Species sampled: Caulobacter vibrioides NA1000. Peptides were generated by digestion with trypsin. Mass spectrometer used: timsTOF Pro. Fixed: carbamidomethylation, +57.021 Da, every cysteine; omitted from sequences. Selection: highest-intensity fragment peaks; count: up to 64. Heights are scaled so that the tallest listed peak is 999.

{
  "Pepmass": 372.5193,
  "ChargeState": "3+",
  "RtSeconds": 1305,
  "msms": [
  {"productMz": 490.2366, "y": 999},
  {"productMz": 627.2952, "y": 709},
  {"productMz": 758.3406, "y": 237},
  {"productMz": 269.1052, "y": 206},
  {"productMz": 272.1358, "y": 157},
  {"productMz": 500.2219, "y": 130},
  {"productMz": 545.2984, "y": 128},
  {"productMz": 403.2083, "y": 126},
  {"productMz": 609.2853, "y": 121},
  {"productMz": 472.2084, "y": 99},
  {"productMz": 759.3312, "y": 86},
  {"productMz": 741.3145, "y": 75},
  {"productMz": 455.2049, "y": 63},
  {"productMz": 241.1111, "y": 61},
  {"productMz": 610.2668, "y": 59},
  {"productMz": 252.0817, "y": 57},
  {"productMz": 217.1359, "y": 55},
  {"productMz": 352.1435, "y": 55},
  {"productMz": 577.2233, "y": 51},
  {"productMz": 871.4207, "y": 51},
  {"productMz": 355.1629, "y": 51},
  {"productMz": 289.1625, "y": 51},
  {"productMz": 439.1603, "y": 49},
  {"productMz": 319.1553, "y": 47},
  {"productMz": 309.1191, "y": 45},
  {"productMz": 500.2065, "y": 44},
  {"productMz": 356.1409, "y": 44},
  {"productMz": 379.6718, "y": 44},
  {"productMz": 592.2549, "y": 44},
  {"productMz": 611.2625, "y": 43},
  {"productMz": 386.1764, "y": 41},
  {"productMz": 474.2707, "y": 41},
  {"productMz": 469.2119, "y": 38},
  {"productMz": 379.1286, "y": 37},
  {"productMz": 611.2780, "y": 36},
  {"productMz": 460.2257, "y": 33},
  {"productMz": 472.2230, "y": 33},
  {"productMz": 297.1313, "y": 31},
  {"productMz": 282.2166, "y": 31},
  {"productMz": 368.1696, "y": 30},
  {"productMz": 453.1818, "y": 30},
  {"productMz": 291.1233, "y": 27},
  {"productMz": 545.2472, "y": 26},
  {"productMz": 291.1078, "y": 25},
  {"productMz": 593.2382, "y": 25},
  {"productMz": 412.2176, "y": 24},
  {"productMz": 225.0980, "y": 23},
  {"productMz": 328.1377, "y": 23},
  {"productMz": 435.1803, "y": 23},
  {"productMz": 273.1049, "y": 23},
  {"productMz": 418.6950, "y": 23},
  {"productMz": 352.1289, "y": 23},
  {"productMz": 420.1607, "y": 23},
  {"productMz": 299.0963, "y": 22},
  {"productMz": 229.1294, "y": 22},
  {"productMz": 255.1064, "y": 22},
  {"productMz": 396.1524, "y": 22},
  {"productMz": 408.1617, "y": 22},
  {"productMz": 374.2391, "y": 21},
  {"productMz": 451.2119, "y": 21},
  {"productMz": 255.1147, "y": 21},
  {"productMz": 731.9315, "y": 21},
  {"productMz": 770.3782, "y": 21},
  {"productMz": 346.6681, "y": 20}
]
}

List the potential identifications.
{"MLLMHSNNR": "secure, 99%"}

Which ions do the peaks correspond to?
y2 289.1625, y3 403.2083, y4 490.2366, y5 627.2952, y6 758.3406, y6²⁺ 379.6718, y7 871.4207, y2-NH3 272.1358, y3-NH3 386.1764, y4-H2O 472.2230, y5-H2O 609.2853, y5-NH3 610.2668, y6-NH3 741.3145, a2 217.1359, internal HS 225.0980, internal MH-CO 241.1111, internal MH 269.1052, internal MHS 356.1409, internal HSNN 453.1818

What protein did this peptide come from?
Elongation factor G (fusA, B8H414), residues 355 to 363.

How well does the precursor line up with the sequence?
The mass error is -1.3 ppm, as the calculated m/z is 372.5198.

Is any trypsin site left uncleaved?
None were missed.